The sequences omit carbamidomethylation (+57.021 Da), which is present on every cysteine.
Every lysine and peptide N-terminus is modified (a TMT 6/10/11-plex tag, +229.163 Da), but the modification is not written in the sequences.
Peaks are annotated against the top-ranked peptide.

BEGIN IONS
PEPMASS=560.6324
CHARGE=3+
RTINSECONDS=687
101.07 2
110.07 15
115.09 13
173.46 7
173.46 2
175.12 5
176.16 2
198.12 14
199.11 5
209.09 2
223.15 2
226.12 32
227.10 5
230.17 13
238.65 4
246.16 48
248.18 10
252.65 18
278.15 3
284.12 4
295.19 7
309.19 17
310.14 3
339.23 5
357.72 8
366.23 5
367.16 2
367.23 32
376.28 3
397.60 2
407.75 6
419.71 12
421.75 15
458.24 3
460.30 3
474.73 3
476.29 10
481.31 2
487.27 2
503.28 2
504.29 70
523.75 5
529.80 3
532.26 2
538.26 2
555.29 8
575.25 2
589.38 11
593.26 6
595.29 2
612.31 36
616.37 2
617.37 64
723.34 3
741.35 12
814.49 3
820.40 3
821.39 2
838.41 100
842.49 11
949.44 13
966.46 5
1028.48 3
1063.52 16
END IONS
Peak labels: 101.07 = immonium Q; 110.07 = immonium H; 175.12 = y1; 198.12 = internal PQ-CO; 199.11 = internal PE-CO; 209.09 = internal PE-H2O; 226.12 = internal PQ; 227.10 = internal PE; 230.17 = whole tag; 246.16 = y2; 252.65 = b2++; 278.15 = y5++; 284.12 = internal PEG; 309.19 = b3++; 310.14 = internal PPD; 339.23 = a1; 357.72 = b4++; 367.16 = internal GPPD; 367.23 = b1; 419.71 = y8++; 421.75 = b5++; 458.24 = y4; 474.73 = y9-H2O++; 476.29 = a2; 504.29 = b2; 523.75 = y10-NH3++; 532.26 = y10++; 538.26 = y5-NH3; 555.29 = y5; 589.38 = a3; 593.26 = internal PEGPPD; 595.29 = y6-NH3; 612.31 = y6; 617.37 = b3; 723.34 = y7-H2O; 741.35 = y7; 814.49 = a5; 820.40 = y8-H2O; 838.41 = y8; 842.49 = b5; 949.44 = y9-NH3; 966.46 = y9; 1063.52 = y10
Proposed peptide: HHLPQPEGPPDAR
Estimated probability: 99%
Modifications: only the fixed ones
Chemical formula: C71[13C]4H115N22[15N]O21
Theoretical neutral mass: 1678.8742 Da
Mass error: +0.7 ppm
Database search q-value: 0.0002
Source protein: Protein Shroom2 (SHROOM2, Q13796)
Residues: 518-530
Residues whose order the peaks leave open: P10-D11

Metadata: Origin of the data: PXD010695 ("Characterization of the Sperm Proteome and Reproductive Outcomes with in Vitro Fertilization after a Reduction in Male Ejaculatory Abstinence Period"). The sample derives from Homo sapiens. The sample: material: sperm from semen; clinical group: normal. Proteolytic enzyme: trypsin. Spectra were recorded on Orbitrap Fusion using HCD fragmentation.